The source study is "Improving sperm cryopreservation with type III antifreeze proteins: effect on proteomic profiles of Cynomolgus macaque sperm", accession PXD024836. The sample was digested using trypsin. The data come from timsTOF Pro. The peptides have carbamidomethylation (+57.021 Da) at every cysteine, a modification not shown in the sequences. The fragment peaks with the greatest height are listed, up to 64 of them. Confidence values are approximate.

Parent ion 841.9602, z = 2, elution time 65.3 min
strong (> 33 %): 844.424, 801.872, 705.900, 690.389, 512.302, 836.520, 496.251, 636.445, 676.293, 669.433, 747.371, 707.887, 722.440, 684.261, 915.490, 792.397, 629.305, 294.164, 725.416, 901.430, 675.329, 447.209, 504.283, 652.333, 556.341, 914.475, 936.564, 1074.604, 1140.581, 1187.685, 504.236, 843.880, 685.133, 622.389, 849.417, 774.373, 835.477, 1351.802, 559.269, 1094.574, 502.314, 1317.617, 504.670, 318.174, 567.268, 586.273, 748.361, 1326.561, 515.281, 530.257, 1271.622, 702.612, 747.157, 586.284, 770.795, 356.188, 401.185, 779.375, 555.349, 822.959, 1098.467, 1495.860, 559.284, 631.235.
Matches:
- VLVAEPLLTTAQISGGN, 0.40
Precursor neutral mass: 1681.906 Da
Fragment ions:
  512.302 b5
  722.440 b7
  747.371 y8
  936.564 b9